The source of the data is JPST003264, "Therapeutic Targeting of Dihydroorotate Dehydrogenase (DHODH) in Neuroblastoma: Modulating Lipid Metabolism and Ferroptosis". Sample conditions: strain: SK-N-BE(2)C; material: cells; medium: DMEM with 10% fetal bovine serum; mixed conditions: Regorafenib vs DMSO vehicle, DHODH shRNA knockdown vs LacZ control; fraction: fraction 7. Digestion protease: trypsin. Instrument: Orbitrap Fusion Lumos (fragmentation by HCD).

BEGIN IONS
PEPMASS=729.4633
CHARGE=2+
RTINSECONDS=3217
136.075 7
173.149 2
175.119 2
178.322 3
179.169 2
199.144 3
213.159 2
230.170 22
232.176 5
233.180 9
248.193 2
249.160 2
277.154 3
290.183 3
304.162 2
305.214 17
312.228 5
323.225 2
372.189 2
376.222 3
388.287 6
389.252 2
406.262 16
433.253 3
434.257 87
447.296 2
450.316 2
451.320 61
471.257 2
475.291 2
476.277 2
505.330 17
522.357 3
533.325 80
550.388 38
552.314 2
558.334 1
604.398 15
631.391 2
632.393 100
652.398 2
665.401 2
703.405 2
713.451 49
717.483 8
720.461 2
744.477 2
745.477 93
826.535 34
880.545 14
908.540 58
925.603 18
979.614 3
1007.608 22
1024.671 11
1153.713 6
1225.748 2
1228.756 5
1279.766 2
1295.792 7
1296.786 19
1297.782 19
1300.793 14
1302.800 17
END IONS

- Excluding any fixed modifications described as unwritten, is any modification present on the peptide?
  Yes, a TMTpro tag on the N-terminus and a TMTpro tag on K7.

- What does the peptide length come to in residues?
  Number of residues: 7.

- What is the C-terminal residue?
  Lysine, i.e. K.

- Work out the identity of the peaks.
  136.075: imm Y | 199.144: internal VV | 213.159: internal VL | 249.160: internal LY-CO | 277.154: internal LY | 305.214: whole tag | 312.228: internal VVL | 376.222: internal VLY | 406.262: a1 | 434.257: b1 | 451.320: y1 | 475.291: internal VVLY | 505.330: a2 | 533.325: b2 | 550.388: y2 | 604.398: a3 | 632.393: b3 | 713.451: y3 | 717.483: a4 | 720.461: precursor-H2O 2+ | 745.477: b4 | 826.535: y4 | 880.545: a5 | 908.540: b5 | 925.603: y5 | 979.614: a6 | 1007.608: b6 | 1024.671: y6

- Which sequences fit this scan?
  (tmtpro)-EVVLYVK(tmtpro) (99%)